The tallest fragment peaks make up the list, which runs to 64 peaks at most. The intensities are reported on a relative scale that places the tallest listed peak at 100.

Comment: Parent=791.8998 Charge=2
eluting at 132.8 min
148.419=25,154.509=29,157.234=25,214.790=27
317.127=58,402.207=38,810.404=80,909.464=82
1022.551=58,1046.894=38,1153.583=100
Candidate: GAMGIMLVYDITNGK
Conf.: probable, 90%
Modified residues: none
Calculated monoisotopic mass: 1581.7895 Da
Matched intensity: 67%
Bonds covered: 5 of 14
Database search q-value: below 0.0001
Protein's organism: Homo sapiens
Order taken from the database: G1-G4, Y9-K15
Ion assignments: {"810.404": "y7", "909.464": "y8 +V", "1022.551": "y9 +L", "1153.583": "y10 +M", "317.127": "b4"}

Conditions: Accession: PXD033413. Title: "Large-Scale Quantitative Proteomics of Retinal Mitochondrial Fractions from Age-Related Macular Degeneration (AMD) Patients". Species sampled: Homo sapiens. Conditions of this sample: material: retinal pigment epithelium, organelle-enriched fraction; clinical group: no AMD (Minnesota Grading System stage 1). Enzyme used for proteolysis: trypsin. Spectra were acquired on Orbitrap Fusion Lumos.